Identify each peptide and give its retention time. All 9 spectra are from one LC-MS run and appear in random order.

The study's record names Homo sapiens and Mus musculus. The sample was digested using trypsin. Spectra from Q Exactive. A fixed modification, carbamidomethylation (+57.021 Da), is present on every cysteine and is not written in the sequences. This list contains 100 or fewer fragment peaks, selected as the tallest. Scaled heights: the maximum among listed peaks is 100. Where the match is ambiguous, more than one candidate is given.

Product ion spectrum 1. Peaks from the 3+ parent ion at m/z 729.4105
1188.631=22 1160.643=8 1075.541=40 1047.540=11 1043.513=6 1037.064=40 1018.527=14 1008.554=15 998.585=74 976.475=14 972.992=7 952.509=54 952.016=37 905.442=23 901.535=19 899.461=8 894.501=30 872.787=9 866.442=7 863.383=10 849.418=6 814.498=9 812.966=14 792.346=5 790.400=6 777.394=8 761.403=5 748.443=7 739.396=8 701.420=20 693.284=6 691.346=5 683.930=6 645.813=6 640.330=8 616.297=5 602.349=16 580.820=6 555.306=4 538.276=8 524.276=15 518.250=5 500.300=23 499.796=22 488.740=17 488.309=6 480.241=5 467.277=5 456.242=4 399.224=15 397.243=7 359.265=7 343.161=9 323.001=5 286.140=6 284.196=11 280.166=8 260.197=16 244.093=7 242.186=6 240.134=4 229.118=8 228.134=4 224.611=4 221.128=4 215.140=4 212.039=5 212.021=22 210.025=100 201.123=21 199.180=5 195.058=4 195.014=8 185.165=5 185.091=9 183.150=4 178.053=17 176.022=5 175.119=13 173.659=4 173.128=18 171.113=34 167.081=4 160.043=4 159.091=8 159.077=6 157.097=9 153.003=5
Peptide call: LGLDYEERVLPSIVNEVLK
Confidence in the match: confident
Peaks accounted for: y2 = 260.197, y3 = 359.265, y4 = 488.309, y5 = 602.349, y6 = 701.420, y7 = 814.498, y8 = 901.535, y9 = 998.585, y9++ = 499.796, y12++ = 683.930, y13++ = 748.443, y14++ = 812.966, y15++ = 894.501, y16++ = 952.016, y17++ = 1008.554, y18++ = 1037.064, b2 = 171.113, b3 = 284.196, b4 = 399.224, b8 = 976.475, b8++ = 488.740, b9 = 1075.541, b9++ = 538.276, b10 = 1188.631, y2-H2O = 242.186, a9 = 1047.540, PS-CO internal = 157.097, PS-H2O internal = 167.081, SI-CO internal = 173.128, PS internal = 185.091, SI internal = 201.123, LD internal = 229.118, NE internal = 244.093, GLD internal = 286.140, VNE internal = 343.161, VLPS internal = 397.243, IVNE internal = 456.242, PSIVNE internal = 640.330, y9++ iso1 = 500.300
RT: 137.0 min

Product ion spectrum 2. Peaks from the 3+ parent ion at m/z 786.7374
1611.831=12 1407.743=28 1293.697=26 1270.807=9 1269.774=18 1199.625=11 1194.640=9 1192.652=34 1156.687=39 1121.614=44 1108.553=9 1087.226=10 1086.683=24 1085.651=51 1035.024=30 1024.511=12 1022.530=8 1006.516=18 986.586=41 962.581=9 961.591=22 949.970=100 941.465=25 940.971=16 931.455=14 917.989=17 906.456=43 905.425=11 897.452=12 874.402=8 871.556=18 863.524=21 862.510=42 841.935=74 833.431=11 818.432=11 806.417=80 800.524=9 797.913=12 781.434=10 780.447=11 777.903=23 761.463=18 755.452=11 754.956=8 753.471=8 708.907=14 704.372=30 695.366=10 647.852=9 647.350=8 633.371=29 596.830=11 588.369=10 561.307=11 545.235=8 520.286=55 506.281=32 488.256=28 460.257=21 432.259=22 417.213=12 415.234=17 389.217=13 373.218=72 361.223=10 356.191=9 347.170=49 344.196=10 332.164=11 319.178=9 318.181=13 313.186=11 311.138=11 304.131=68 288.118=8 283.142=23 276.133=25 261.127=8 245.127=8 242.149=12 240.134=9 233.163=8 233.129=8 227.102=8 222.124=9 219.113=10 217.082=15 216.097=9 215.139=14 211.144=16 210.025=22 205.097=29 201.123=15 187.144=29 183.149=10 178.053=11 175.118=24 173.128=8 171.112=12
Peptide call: AAFGLSEAGFNTACVTKLFPTR
Confidence in the match: confident
Peaks accounted for: y1 = 175.118, y3 = 373.218, y4 = 520.286, y5 = 633.371, y6 = 761.463, y7 = 862.510, y8 = 961.591, y9 = 1121.614, y9++ = 561.307, y10 = 1192.652, y10++ = 596.830, y11 = 1293.697, y11++ = 647.350, y12 = 1407.743, y12++ = 704.372, y13++ = 777.903, y14 = 1611.831, y14++ = 806.417, y15++ = 841.935, y16++ = 906.456, y17++ = 949.970, y18++ = 1006.516, y19++ = 1035.024, y20++ = 1108.553, b4 = 347.170, b5 = 460.257, y3-NH3 = 356.191, y12-H2O++ = 695.366, y14-NH3++ = 797.913, y15-NH3++ = 833.431, y16-H2O++ = 897.452, y17-H2O++ = 940.971, y17-NH3++ = 941.465, a4 = 319.178, a5 = 432.259, GL internal = 171.112, LS-CO internal = 173.128, LS internal = 201.123, FG internal = 205.097, NT internal = 216.097, SE internal = 217.082, AF internal = 219.113, FP internal = 245.127, AFG internal = 276.133, SEA internal = 288.118, FGL internal = 318.181, AFGL internal = 389.217, y11++ iso1 = 647.852
RT: 133.2 min

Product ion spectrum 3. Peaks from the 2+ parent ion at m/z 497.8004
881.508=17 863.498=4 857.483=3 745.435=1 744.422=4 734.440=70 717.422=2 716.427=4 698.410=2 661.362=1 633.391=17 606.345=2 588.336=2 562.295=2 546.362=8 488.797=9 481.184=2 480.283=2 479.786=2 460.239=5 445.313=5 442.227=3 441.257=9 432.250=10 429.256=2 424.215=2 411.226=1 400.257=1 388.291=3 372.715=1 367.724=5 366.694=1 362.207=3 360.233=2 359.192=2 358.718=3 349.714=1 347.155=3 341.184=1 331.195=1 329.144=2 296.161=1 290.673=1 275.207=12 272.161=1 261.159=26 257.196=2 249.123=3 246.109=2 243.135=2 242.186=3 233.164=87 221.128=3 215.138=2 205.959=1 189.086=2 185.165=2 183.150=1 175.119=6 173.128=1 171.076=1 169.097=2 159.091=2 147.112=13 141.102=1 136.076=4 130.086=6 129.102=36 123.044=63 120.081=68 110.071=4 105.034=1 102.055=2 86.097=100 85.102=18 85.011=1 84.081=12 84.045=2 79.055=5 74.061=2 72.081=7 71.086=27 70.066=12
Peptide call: LFTSTGLKK
Confidence in the match: confident
Peaks accounted for: y1 = 147.112, y2 = 275.207, y3 = 388.291, y4 = 445.313, y5 = 546.362, y6 = 633.391, y7 = 734.440, y7++ = 367.724, y8 = 881.508, y8++ = 441.257, b2 = 261.159, b3 = 362.207, y1-H2O = 129.102, y1-NH3 = 130.086, y2-H2O = 257.196, y7-H2O = 716.427, y7-H2O++ = 358.718, y8-H2O = 863.498, y8-H2O++ = 432.250, a2 = 233.164, parent-H2O++ = 488.797, TS-H2O internal = 171.076, TS internal = 189.086, FT-CO internal = 221.128, LK internal = 242.186, STG internal = 246.109, FT internal = 249.123, TGL internal = 272.161, TSTG internal = 347.155, STGL internal = 359.192, TGLK internal = 400.257, imm. T = 74.061, imm. K-NH3 = 84.081, imm. L/I = 86.097, imm. F = 120.081
RT: 50.5 min

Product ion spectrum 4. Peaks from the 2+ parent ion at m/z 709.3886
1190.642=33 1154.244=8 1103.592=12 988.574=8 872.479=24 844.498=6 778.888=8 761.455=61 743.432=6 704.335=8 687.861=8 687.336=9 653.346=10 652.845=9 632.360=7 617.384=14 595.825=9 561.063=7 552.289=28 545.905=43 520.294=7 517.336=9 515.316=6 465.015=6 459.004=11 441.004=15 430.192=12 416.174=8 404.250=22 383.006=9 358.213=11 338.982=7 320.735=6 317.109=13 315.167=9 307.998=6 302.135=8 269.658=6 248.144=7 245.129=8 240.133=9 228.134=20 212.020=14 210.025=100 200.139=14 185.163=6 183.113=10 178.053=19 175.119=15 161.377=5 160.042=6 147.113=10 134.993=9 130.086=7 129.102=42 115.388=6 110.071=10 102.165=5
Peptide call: INSDVQPFIKEK
Confidence in the match: confident
Peaks accounted for: y1 = 147.113, y3 = 404.250, y4 = 517.336, y6 = 761.455, y8 = 988.574, y10 = 1190.642, y10++ = 595.825, y11++ = 652.845, b2 = 228.134, b3 = 315.167, b4 = 430.192, y1-H2O = 129.102, y1-NH3 = 130.086, y7-NH3 = 872.479, a2 = 200.139, SDV internal = 302.135, NSD internal = 317.109, PFI internal = 358.213, NSDV internal = 416.174, y11++ iso1 = 653.346
RT: 71.8 min

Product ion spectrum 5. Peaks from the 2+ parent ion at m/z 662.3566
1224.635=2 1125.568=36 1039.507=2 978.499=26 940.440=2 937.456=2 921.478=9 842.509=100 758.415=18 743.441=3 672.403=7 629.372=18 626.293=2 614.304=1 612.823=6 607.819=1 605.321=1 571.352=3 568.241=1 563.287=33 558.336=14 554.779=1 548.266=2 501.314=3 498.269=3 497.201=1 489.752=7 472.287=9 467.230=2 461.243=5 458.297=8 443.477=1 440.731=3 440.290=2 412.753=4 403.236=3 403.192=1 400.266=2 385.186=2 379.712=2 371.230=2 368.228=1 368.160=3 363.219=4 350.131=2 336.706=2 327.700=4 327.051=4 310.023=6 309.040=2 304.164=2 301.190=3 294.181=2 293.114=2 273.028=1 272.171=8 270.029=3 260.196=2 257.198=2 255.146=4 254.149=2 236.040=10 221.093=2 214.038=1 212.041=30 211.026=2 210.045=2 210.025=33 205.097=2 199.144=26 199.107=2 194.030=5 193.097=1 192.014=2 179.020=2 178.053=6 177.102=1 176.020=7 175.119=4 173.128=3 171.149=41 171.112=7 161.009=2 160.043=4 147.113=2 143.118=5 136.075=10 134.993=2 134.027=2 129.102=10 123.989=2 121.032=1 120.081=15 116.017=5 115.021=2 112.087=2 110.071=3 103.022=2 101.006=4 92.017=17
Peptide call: VVFGYEAGTKPR
Confidence in the match: confident
Peaks accounted for: y1 = 175.119, y2 = 272.171, y3 = 400.266, y4 = 501.314, y5 = 558.336, y6 = 629.372, y7 = 758.415, y7++ = 379.712, y8 = 921.478, y8++ = 461.243, y9 = 978.499, y9++ = 489.752, y10 = 1125.568, y10++ = 563.287, y11 = 1224.635, y11++ = 612.823, b2 = 199.144, b4 = 403.236, y2-NH3 = 255.146, y10-NH3++ = 554.779, a2 = 171.149, FG-CO internal = 177.102, GY-CO internal = 193.097, FG internal = 205.097, GY internal = 221.093, YE internal = 293.114, VFG internal = 304.164, GYE internal = 350.131, FGY internal = 368.160, VFGY internal = 467.230, FGYE internal = 497.201, imm. R-NH3 = 112.087, imm. F = 120.081, imm. Y = 136.075
RT: 65.6 min

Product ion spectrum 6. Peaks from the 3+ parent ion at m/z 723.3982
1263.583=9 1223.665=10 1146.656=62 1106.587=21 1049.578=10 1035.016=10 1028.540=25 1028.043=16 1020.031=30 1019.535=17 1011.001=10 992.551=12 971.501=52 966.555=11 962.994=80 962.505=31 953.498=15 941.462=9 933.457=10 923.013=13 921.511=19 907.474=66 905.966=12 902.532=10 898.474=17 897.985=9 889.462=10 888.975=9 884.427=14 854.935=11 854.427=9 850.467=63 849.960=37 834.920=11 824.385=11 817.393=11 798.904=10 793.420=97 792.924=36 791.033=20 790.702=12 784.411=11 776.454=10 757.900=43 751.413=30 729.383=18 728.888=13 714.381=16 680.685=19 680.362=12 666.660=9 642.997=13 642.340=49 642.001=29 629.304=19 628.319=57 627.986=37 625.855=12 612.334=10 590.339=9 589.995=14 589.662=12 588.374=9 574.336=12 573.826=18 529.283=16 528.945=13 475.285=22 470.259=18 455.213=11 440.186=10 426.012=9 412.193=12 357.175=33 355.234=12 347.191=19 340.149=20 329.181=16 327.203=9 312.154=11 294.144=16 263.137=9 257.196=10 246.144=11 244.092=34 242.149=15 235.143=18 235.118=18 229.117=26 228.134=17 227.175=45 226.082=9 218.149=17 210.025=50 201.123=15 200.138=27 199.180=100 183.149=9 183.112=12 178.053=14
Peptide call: ILQDIASGSHPFSQVLKEAK
Confidence in the match: confident
Peaks accounted for: y2 = 218.149, y3 = 347.191, y4 = 475.285, y5 = 588.374, y8 = 902.532, y10 = 1146.656, y10++ = 573.826, y13++ = 714.381, y14++ = 757.900, y15++ = 793.420, y16++ = 849.960, y17++ = 907.474, y18++ = 971.501, y19++ = 1028.043, b2 = 227.175, b3 = 355.234, b4 = 470.259, y2-H2O = 200.138, y2-NH3 = 201.123, y3-H2O = 329.181, y15-H2O++ = 784.411, y17-H2O++ = 898.474, y18-H2O++ = 962.505, y18-NH3++ = 962.994, y19-NH3++ = 1019.535, a2 = 199.180, LQD internal = 357.175, y16++ iso1 = 850.467, y19-NH3++ iso1 = 1020.031, y19++ iso1 = 1028.540
RT: 105.1 min

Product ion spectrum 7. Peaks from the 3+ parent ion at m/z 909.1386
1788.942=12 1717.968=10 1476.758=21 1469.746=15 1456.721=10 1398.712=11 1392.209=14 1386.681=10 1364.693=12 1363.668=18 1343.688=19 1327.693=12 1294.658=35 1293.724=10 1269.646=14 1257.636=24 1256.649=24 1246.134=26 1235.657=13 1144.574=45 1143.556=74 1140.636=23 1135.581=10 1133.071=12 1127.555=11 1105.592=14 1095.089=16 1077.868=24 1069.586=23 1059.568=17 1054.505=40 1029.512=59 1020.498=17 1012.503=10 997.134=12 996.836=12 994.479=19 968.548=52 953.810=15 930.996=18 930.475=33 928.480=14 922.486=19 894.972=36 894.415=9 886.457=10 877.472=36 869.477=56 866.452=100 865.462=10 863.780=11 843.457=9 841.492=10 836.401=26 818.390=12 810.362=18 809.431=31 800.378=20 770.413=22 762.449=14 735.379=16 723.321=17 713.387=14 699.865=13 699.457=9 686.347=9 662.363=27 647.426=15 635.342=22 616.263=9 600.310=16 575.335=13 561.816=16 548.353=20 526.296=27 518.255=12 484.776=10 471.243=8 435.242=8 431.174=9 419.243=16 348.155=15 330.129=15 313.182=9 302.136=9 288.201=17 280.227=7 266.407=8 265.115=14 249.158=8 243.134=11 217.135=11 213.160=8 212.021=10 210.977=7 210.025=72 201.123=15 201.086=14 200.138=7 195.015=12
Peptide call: NRTIDIGVVTAEEALNYGFSGVMLR
Confidence in the match: confident
Peaks accounted for: y2 = 288.201, y3 = 419.243, y5 = 575.335, y6 = 662.363, y7 = 809.431, y8 = 866.452, y9 = 1029.512, y10 = 1143.556, y11 = 1256.649, y12 = 1327.693, y13 = 1456.721, b5 = 600.310, b6 = 713.387, b7 = 770.413, b8 = 869.477, b8++ = 435.242, b9 = 968.548, b9++ = 484.776, b10 = 1069.586, b11 = 1140.636, b12++ = 635.342, b13 = 1398.712, b13++ = 699.865, b14 = 1469.746, b14++ = 735.379, b17++ = 930.475, y9-NH3 = 1012.503, b10-H2O++ = 526.296, b11-H2O++ = 561.816, AE internal = 201.086, VT internal = 201.123, TAE internal = 302.136, AEE internal = 330.129, TAEE internal = 431.174
RT: 140.6 min

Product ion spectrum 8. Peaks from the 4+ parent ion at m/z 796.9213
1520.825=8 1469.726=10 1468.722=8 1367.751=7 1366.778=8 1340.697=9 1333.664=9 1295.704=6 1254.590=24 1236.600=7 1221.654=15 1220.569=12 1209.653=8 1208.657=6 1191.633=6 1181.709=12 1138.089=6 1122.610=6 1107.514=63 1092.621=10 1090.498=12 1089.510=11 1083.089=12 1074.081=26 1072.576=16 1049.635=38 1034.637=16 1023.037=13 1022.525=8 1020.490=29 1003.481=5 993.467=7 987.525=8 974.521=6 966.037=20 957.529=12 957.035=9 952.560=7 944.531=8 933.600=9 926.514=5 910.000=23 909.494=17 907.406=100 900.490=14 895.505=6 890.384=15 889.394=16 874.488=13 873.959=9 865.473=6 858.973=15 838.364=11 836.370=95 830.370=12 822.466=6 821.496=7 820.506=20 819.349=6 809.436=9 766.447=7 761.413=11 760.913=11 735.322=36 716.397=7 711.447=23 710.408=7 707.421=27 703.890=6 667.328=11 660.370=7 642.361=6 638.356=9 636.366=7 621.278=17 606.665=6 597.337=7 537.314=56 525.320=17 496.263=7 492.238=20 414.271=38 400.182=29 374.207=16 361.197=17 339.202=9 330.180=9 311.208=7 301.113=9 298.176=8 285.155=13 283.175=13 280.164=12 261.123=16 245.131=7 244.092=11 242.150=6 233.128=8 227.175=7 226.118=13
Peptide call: VGQDPVLRQVEGKNPVTIFSLATNEMWR
Confidence in the match: confident
Peaks accounted for: y2 = 361.197, y3 = 492.238, y4 = 621.278, y5 = 735.322, y6 = 836.370, y7 = 907.406, y8 = 1020.490, y9 = 1107.514, y10 = 1254.590, y12 = 1468.722, b3 = 285.155, b4 = 400.182, b10 = 1092.621, b11 = 1221.654, b13++ = 703.890, b14 = 1520.825, b14++ = 760.913, b15++ = 809.436, b16++ = 858.973, b17++ = 909.494, b17+++ = 606.665, b18++ = 966.037, b20++ = 1083.089, y6-NH3 = 819.349, y7-H2O = 889.394, y7-NH3 = 890.384, y9-H2O = 1089.510, y9-NH3 = 1090.498, b17-H2O++ = 900.490, b18-H2O++ = 957.035, b18-NH3++ = 957.529, b20-H2O++ = 1074.081, QD internal = 244.092, PVT-H2O internal = 280.164, PVT internal = 298.176, GQD internal = 301.113, b14++ iso1 = 761.413, b17++ iso1 = 910.000, y12 iso1 = 1469.726
RT: 135.7 min

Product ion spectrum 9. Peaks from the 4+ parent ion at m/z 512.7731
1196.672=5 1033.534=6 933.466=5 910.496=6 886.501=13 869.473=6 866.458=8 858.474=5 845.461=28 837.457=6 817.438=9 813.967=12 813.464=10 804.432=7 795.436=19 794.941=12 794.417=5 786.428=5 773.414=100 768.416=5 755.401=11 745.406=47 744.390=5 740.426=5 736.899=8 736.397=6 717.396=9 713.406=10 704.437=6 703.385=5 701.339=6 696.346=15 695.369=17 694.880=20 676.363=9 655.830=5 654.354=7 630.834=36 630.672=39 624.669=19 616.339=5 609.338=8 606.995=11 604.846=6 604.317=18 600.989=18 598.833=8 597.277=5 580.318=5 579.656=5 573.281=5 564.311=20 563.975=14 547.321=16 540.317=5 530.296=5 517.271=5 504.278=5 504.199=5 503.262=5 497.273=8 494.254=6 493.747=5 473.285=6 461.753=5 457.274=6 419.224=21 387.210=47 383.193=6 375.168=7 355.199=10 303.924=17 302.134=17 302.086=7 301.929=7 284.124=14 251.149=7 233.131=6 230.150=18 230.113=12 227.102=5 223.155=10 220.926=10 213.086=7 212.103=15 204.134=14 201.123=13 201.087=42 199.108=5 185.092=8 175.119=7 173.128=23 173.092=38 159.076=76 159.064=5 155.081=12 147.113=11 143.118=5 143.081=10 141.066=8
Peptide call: SAAETVTKGGIM(+15.99)LPEKSQGK
Confidence in the match: confident
Peaks accounted for: y1 = 147.113, y2 = 204.134, y4 = 419.224, y5 = 547.321, y6 = 676.363, y7 = 773.414, y7++ = 387.210, y8 = 886.501, y9 = 1033.534, y9++ = 517.271, y12++ = 630.834, y13++ = 694.880, y14++ = 745.406, y14+++ = 497.273, y15++ = 794.941, y15+++ = 530.296, y16++ = 845.461, y16+++ = 563.975, y17+++ = 606.995, y18+++ = 630.672, y19+++ = 654.354, b2 = 159.076, b3 = 230.113, y7-H2O = 755.401, y8-NH3 = 869.473, y12-CH4SO++ = 598.833, y14-CH4SO++ = 713.406, y14-H2O++ = 736.397, y14-NH3++ = 736.899, y15-NH3++ = 786.428, y16-CH4SO++ = 813.464, b2-H2O = 141.066, b3-H2O = 212.103, b12-NH3++ = 573.281, AA internal = 143.081, AE-CO internal = 173.092, TV-CO internal = 173.128, PE-CO internal = 199.108, AE internal = 201.087, TV internal = 201.123, PE internal = 227.102, TK internal = 230.150, AET-H2O internal = 284.124, AET internal = 302.134, PEK internal = 355.199, GGIM(+15.99) internal = 375.168, y16+++ iso1 = 564.311, y15++ iso1 = 795.436, y16-CH4SO++ iso1 = 813.967
RT: 62.9 min